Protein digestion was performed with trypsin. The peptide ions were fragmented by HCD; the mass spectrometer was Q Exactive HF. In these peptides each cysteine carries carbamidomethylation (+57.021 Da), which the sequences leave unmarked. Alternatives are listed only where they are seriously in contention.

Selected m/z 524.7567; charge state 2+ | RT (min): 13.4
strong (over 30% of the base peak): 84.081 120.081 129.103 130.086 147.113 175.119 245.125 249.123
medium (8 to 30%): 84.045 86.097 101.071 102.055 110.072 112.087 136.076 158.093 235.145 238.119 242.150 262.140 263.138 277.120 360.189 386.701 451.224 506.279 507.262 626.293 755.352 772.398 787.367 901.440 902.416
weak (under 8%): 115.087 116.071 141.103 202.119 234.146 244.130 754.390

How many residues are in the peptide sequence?
8 residues long.

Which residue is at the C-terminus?
That is lysine (K).

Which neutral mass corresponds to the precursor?
1047.499 Da, from (m/z − 1.00728) × 2.

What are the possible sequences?
FEQRPEDK
Confidence: 99%

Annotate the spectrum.
84.045 is Imm-E-H2O, 84.081 is Imm-K-NH3, 101.071 is Imm-Q, 102.055 is Imm-E, 112.087 is Imm-R-NH3, 120.081 is Imm-F, 129.103 is y1-H2O, 130.086 is y1-NH3, 147.113 is y1, 244.130 is y2-H2O, 249.123 is a2, 262.140 is y2, 277.120 is b2, 386.701 is y6(2+), 451.224 is y7(2+), 754.390 is y6-H2O, 772.398 is y6, 787.367 is b6, 901.440 is y7

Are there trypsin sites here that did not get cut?
None.